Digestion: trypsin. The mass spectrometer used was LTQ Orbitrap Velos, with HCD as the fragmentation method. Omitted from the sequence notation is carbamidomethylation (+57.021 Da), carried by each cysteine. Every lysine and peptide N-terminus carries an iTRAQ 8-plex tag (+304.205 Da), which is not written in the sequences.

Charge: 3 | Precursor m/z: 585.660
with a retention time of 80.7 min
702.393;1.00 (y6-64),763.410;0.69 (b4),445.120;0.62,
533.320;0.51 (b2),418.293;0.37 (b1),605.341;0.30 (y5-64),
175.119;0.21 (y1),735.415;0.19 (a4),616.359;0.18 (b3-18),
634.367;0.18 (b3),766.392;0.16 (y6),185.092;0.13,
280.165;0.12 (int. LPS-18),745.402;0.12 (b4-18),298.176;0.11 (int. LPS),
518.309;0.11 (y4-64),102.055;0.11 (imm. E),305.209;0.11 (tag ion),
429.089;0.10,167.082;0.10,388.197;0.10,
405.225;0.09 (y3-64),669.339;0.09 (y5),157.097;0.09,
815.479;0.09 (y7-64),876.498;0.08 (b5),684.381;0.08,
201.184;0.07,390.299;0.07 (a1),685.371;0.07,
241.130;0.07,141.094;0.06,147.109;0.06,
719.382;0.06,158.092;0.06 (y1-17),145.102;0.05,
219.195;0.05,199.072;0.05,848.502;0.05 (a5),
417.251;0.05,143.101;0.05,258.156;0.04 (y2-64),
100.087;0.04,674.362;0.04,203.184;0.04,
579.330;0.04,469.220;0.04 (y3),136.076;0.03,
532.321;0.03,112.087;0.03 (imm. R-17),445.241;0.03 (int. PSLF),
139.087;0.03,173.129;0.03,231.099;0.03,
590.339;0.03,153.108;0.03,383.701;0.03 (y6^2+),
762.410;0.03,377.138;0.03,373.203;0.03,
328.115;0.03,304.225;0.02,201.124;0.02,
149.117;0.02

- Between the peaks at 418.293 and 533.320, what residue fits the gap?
  Gap of 115.027 observed, consistent with residue mass 115.027 for aspartate (D).

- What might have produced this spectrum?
  IDTEILPSLFM[Oxidation]R
How sure: 99%
Next best: n/a